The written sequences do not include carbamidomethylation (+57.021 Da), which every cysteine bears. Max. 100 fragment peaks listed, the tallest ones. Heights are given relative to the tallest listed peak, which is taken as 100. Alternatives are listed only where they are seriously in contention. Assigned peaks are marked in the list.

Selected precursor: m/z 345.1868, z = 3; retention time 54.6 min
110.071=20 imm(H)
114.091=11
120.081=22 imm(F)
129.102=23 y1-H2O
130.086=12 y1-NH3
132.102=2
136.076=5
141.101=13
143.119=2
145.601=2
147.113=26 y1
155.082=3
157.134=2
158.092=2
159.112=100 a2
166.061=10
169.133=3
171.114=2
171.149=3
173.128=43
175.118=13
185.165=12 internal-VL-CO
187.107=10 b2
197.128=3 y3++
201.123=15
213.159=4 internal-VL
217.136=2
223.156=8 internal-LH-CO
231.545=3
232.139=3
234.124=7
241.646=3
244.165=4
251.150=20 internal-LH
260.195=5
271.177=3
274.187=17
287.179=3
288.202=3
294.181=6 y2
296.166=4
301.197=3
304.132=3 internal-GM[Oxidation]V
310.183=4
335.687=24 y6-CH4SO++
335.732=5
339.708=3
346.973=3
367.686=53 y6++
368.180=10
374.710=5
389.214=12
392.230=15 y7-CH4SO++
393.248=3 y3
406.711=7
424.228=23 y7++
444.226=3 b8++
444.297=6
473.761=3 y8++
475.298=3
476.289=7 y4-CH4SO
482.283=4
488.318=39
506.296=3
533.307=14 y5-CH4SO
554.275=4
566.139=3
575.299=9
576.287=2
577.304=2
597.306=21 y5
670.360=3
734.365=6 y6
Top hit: SVLHGM[Oxidation]VFK (99%)
PTMs: oxidation on M6
Theoretical neutral mass: 1032.5426 Da
Mass error: -3.9 ppm
Cleavages seen: 7 of 8
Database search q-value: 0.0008
Residues the ladder does not order: G5-M6

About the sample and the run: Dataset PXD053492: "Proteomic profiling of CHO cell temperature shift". The sample material stems from Cricetulus griseus. Conditions of this sample: strain: CHO-K1 (monoclonal antibody producing); material: cells; medium: SFM-II; treatment: 37 °C (no shift). Protease used: trypsin. Instrument: Orbitrap Eclipse (fragmentation by HCD).